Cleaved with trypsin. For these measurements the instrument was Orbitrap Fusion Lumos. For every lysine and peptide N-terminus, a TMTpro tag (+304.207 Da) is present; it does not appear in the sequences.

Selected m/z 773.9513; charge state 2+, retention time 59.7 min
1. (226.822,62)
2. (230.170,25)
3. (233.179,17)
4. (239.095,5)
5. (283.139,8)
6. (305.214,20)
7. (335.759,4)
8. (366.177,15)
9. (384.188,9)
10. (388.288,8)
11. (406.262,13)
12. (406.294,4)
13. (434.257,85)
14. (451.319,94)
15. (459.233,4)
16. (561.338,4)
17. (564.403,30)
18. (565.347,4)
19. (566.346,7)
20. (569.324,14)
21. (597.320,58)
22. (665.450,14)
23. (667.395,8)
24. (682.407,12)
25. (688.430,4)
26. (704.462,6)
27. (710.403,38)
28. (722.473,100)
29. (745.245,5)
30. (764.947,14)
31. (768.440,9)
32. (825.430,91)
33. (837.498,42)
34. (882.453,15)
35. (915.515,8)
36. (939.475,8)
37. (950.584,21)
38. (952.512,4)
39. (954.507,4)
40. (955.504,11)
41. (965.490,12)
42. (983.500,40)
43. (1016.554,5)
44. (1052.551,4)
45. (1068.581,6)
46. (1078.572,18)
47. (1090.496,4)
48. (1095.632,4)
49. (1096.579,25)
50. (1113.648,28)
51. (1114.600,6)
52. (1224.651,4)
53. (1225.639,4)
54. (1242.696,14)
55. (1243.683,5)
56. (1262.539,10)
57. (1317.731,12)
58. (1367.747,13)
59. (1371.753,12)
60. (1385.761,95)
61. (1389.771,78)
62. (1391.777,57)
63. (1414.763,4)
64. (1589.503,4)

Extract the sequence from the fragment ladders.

Since the precursor at m/z 773.9513 has charge 2+, its neutral mass is 1545.888 Da.

We read the y series from the C-terminus, starting from water plus a proton (19.018):
y1 451.319: +432.301 = K(+304.21)
y2 564.403: +113.084 = L/I
y3 665.450: +101.047 = T
y4 722.473: +57.023 = G
y5 837.498: +115.025 = D
y6 950.584: +113.086 = L/I
y7 1113.648: +163.064 = Y
Final y -> MH+: 433.25 = E with the terminal +304.21

From a start of one proton (1.007), the b ions read from the N-terminal end:
b1 434.257: +433.250 = E with the terminal +304.21
b2 597.320: +163.063 = Y
b3 710.403: +113.083 = L/I
b4 825.430: +115.027 = D
b5 882.453: +57.023 = G
b6 983.500: +101.047 = T
b7 1096.579: +113.079 = L/I
Last b ion to MH+ minus water: 432.31 = K(+304.21)

The peptide assignment is EYIDGTIK, for which the calculated mass is 1545.890 Da. Telling L from I takes more than these masses.

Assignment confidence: 99%
Explained peaks: 305.214 cleaved tag; 406.262 a1; 434.257 b1; 451.319 y1; 564.403 y2; 569.324 a2; 597.320 b2; 665.450 y3; 682.407 a3; 704.462 y4-H2O; 710.403 b3; 722.473 y4; 764.947 precursor-H2O++; 825.430 b4; 837.498 y5; 882.453 b5; 950.584 y6; 955.504 a6; 965.490 b6-H2O; 983.500 b6; 1068.581 a7; 1078.572 b7-H2O; 1095.632 y7-H2O; 1096.579 b7; 1113.648 y7